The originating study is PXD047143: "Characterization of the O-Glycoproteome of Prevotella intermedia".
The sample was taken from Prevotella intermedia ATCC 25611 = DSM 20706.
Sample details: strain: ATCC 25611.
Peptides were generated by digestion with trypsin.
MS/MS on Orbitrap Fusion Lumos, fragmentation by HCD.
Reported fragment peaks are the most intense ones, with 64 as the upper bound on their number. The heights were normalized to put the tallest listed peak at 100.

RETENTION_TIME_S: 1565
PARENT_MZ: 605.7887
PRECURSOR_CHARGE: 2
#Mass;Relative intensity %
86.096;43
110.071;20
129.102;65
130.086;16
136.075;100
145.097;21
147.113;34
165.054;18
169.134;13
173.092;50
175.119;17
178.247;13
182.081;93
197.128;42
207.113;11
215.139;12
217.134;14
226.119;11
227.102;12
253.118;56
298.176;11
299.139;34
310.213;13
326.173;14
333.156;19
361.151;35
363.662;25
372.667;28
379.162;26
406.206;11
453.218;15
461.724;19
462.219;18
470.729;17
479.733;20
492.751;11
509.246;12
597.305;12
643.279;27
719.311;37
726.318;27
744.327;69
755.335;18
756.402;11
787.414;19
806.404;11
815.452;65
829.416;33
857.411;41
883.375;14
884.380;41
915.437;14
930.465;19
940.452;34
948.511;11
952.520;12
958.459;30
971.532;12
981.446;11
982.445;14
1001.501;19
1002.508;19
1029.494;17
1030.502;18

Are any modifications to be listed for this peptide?
No, nothing to report.

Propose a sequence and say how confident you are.
EREGGNTLTAY, probability 99%

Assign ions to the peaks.
  86.10 immonium L/I
  136.08 immonium Y
  182.08 y1
  253.12 y2
  363.66 b7-H2O²⁺
  372.67 b7²⁺
  470.73 b9-H2O²⁺
  479.73 b9²⁺
  643.28 b6
  726.32 b7-H2O
  744.33 b7
  829.42 a8
  857.41 b8
  930.47 a9
  940.45 b9-H2O
  958.46 b9
  1001.50 a10
  1002.51 a10 isotope
  1029.49 b10
  1030.50 b10 isotope